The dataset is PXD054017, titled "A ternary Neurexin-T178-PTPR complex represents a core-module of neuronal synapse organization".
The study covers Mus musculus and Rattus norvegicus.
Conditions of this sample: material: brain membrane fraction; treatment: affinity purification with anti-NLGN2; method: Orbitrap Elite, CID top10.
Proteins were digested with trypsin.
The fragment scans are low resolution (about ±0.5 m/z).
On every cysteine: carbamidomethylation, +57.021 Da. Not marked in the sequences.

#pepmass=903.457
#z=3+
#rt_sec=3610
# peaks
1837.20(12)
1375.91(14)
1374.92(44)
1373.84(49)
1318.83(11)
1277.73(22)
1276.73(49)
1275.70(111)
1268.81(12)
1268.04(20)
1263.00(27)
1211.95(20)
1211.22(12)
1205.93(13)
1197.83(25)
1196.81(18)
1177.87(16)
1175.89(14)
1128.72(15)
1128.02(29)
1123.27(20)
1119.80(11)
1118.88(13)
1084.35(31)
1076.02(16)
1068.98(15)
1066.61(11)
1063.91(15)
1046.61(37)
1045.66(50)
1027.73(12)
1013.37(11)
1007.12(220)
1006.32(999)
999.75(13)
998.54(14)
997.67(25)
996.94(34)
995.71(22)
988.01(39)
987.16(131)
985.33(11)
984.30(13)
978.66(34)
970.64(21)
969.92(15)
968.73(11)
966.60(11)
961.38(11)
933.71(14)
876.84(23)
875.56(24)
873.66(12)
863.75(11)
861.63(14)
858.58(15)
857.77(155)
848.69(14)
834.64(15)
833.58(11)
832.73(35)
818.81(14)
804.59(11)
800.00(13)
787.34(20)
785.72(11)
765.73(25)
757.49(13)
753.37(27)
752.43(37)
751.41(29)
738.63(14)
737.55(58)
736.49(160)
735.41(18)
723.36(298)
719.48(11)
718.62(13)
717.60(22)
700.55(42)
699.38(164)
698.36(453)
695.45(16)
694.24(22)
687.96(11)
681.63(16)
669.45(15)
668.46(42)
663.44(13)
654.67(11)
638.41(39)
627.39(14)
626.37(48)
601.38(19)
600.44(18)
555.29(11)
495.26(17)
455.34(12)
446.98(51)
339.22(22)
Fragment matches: y6 at 736.49 | y9 +PPD at 1045.66 | y12 +PAC at 1373.84 | y13++ +R at 765.73 | y15++ +AL at 857.77 | y18++ +PAE at 1006.32 | y25++ at 1263.00 | b8 at 698.36 | b14++ at 668.46 | b17++ +PAC at 832.73 | b20++ +PPD at 987.16 | b4-NH3 at 339.22 | b8 isotope at 699.38 | y6 isotope at 737.55 | y9 isotope at 1046.61 | y12 isotope at 1374.92
Sequence: [Formyl]-RGGGVGADPAEALRPACPPDYTLALR
Estimated confidence: likely, 80%
Alternatives: none
Neutral mass: 2707.349 Da